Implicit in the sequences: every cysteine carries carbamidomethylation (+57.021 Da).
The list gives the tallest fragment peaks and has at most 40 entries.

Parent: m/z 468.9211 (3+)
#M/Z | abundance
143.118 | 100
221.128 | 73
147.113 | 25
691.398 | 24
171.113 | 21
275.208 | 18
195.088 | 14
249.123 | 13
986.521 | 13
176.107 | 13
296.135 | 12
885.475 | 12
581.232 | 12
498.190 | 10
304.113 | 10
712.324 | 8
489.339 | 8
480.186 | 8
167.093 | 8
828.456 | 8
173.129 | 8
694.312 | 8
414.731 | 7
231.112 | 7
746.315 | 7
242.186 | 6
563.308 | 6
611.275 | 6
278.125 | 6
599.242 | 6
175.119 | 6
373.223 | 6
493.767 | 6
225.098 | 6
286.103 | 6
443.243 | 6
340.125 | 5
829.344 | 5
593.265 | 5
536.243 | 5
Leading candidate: GLTFTGHSDTLKK
Posterior probability: 99%
Other possibilities: -
Modifications: none; Formula: C62H101N17O20; Precursor mass error: +0.4 ppm; Matched intensity: 78%; Cleavages seen: 8 of 12; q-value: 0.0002; Species: Madurella mycetomatis; Order not fixed by the main ion series: G1-L2, T3-F4, S8-D9, T10-L11
Fragment ions:
* 143.118 = a2
* 147.113 = y1
* 167.093 = internal GH-28
* 171.113 = b2
* 195.088 = internal GH
* 221.128 = internal TF-28
* 225.098 = internal HS
* 231.112 = internal TF-18
* 242.186 = internal LK
* 249.123 = internal TF
* 275.208 = y2
* 278.125 = internal TGH-18
* 286.103 = internal SDT-18
* 296.135 = internal TGH
* 304.113 = internal SDT
* 340.125 = internal HSD
* 414.731 = y7^2+
* 443.243 = y8^2+
* 489.339 = y4
* 493.767 = y9^2+
* 691.398 = y6
* 828.456 = y7
* 885.475 = y8
* 986.521 = y9

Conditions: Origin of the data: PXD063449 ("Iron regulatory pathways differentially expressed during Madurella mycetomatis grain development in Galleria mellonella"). The origin of the sample is Madurella mycetomatis. The sample: strain: MM55; material: mycelia; treatment: iron limitation; time: 7 days; medium: iron-deplete yeast nitrogen base with glucose and glutamine, pH 6.5; extract: SDS lysate, FASP tryptic digest. Protease for the digest: trypsin. Mass spectrometer Q Exactive, fragmentation HCD.